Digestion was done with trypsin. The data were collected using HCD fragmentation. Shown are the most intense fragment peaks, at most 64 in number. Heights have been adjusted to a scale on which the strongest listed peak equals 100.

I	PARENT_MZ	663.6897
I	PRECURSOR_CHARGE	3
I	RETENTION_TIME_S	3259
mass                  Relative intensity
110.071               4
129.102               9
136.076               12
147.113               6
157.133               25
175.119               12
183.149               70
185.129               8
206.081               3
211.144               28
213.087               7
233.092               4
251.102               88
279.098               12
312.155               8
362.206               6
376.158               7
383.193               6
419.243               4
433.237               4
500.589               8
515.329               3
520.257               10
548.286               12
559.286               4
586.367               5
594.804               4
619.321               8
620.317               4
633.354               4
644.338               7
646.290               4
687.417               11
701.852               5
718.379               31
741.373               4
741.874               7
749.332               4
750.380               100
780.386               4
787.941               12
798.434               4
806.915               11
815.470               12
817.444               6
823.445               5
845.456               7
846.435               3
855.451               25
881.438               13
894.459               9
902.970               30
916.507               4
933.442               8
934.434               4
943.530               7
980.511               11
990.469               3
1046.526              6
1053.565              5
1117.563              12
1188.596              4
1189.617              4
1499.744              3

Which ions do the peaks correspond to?
175.119 y1; 515.329 y4; 586.367 y5; 687.417 y6; 815.470 y7; 943.530 y8; 787.941 y13^2; 845.456 y14^2; 902.970 y15^2; 185.129 b2; 933.442 b8; 1046.526 b9; 894.459 y15-17^2; 157.133 a2

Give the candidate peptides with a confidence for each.
ALDDSRFQIQQTANILR [99%]
Probable second peptide in the scan: DYPLPDVAHVTM(+15.99)LSASQK (3+), giving 147.113 y1; 279.098 b2; 362.206 y3; 433.237 y4; 633.354 y6; 881.438 y8; 980.511 y9; 1117.563 y10; 1188.596 y11; 1499.744 y14